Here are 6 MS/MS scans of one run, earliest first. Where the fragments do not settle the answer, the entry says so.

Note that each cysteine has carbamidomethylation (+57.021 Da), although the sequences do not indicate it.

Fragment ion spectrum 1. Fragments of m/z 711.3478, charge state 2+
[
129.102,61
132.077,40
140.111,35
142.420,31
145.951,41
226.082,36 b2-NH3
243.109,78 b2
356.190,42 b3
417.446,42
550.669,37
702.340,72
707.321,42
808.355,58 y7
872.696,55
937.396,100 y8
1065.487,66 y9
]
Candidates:
1. NQLKETTEAACR isolated at M+1 (90%)
Modifications: only the fixed ones
Share of listed intensity explained: 45%
Order taken from the database: N1-Q2, T6-R12

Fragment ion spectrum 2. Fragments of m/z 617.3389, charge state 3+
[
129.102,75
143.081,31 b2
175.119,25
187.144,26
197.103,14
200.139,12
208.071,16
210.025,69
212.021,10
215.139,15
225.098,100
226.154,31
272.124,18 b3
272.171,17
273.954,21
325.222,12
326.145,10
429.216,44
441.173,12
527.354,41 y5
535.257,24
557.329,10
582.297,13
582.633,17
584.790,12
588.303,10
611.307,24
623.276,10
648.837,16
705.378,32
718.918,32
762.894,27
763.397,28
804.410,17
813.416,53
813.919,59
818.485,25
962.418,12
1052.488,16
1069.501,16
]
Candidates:
1. AAELAKGQGPGEVDPKVAL (60%)
2. other (40%)

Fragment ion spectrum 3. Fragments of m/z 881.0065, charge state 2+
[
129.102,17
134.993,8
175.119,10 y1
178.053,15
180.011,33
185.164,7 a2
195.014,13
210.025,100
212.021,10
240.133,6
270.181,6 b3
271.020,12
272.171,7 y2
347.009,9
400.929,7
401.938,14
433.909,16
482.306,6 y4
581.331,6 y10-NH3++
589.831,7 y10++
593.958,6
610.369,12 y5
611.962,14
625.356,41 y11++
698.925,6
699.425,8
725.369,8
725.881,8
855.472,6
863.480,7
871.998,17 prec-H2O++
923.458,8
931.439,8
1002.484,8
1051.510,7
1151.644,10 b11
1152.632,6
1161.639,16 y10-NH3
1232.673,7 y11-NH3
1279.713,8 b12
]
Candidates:
1. LVGLEAPSVREQPLPR (90%)
Modifications: none
Share of listed intensity explained: 31%
Taxon: Homo sapiens
Order taken from the database: L1-G3, L4-E5, P7-E11, P13-L14

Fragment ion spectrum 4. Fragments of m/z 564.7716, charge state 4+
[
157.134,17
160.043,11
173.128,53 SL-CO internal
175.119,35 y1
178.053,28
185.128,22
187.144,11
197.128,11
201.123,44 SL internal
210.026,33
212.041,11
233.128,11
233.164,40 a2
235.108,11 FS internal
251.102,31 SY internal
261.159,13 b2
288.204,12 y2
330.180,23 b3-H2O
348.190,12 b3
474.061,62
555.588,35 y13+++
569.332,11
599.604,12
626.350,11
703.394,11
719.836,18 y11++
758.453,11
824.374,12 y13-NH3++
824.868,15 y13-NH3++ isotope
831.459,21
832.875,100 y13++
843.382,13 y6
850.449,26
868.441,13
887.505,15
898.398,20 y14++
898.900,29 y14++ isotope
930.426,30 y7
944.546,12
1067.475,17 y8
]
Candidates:
1. IFSLMPEKNEHSYCTMIR (99%)
Modifications: only the fixed ones
Share of listed intensity explained: 61%
Taxon: Homo sapiens
Order taken from the database: I1-F2, P6-E7, K8-E10, Y13-M16

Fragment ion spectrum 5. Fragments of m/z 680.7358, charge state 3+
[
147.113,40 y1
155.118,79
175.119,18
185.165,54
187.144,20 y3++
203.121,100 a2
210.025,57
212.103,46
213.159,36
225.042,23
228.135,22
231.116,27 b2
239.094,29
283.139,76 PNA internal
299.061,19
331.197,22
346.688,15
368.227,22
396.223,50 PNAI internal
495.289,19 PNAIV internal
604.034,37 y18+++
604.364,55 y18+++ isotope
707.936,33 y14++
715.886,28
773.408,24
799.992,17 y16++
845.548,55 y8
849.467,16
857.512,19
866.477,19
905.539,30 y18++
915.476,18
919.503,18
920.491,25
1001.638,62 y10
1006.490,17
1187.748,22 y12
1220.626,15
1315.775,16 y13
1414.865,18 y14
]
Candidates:
1. VMPNAIVQSVGVSSGKLLIK (90%)
Modifications: none
Share of listed intensity explained: 51%
Taxon: Homo sapiens
Order taken from the database: V1-M2, P3-N4, A5-I6, S9-V10, G11-V12, S13-L17

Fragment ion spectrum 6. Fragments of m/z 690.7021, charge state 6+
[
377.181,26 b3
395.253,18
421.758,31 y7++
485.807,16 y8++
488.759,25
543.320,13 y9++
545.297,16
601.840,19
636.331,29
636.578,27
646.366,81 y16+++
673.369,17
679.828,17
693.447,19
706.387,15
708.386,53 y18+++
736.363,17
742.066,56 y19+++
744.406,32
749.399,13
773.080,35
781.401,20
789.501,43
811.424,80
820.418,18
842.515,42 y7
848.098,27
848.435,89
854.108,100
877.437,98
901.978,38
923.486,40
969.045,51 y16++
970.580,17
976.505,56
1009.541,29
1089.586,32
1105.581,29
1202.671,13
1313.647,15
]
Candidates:
1. VYNIEFNPPKTVGIDDLTGEPLIQREDDKPETVIKR (60%)
2. other (40%)
Another precursor seems to contribute: AMQDAEVSKSDIGEVILVGGMTRMPK (4+), giving 820.418: y7, 877.437: y8, 976.505: y9, 1089.586: y10, 1202.671: y11

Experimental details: The study covers Homo sapiens and Mus musculus. Proteolysis was carried out with trypsin. What were the spectra measured on? Q Exactive.